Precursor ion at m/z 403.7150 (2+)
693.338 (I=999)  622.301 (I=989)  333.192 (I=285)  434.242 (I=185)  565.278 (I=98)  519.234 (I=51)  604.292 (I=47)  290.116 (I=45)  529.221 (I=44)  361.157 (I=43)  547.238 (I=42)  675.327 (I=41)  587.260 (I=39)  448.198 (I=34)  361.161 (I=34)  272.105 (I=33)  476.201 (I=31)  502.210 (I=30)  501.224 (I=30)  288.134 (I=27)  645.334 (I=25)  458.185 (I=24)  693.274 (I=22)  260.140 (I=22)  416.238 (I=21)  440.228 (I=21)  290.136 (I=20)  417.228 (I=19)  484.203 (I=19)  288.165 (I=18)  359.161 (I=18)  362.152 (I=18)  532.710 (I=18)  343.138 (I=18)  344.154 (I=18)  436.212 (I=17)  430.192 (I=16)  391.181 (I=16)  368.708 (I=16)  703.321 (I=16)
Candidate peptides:
1. LAGMTWK | secure
Formula: C37H59N9O9S; Order not fixed by the main ion series: W6-K7
Peaks accounted for: [(260.140, "internal TW-28"), (272.105, "internal GMT-18"), (288.134, "internal TW"), (290.116, "internal GMT"), (333.192, "y2"), (434.242, "y3"), (565.278, "y4"), (604.292, "y5-18"), (622.301, "y5"), (675.327, "y6-18"), (693.338, "y6")]

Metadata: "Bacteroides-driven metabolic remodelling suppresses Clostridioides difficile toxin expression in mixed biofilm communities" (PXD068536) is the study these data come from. Sample from Phocaeicola dorei CL02T00C15. The study asks how Bacteroides species change Clostridioides difficile toxin expression in mixed biofilms. Proteomics compares Phocaeicola (Bacteroides) dorei biofilms grown alone with biofilms co-cultured with C. difficile, three biological replicates each. Conditions of this sample: strain: CL02T00C15; medium: SAB+ broth. Proteolysis was carried out with trypsin. The mass spectrometer used for acquisition was timsTOF Pro.